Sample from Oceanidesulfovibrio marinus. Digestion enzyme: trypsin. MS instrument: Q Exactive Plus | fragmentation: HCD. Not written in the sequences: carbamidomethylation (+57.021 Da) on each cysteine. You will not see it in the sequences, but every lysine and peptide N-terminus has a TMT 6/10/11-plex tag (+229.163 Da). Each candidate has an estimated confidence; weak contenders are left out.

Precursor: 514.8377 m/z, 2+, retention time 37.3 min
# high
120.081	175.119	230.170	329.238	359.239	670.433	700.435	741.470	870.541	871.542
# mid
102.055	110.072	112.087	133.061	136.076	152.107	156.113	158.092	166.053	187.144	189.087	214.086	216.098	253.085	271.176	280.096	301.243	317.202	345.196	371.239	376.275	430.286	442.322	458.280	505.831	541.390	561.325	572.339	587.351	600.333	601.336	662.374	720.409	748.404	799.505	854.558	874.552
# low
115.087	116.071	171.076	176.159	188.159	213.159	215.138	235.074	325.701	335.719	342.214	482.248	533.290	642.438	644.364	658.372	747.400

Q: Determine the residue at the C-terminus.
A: R = arginine.

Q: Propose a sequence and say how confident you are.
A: VLVEALR
Confidence: secure, 99%

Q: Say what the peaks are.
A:
| m/z | ion |
|---|---|
| 102.055 | imm(E) |
| 112.087 | imm(R-17) |
| 158.092 | y(1)-17 |
| 175.119 | y(1) |
| 213.159 | int(LV) |
| 230.170 | intact tag |
| 271.176 | y(2)-17 |
| 301.243 | a(1) |
| 329.238 | b(1) |
| 342.214 | y(3)-17 |
| 359.239 | y(3) |
| 442.322 | b(2) |
| 505.831 | p-18^2 |
| 541.390 | b(3) |
| 587.351 | y(5) |
| 642.438 | a(4) |
| 670.433 | b(4) |
| 700.435 | y(6) |
| 741.470 | b(5) |
| 854.558 | b(6) |

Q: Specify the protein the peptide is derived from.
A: Leucine-binding protein domain-containing protein (DQK91_04865, A0A6P1ZKL9), residues 322 to 328.

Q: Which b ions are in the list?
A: b1, b2, b3, b4, b5 and b6.

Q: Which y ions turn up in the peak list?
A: y1, y3, y5 and y6.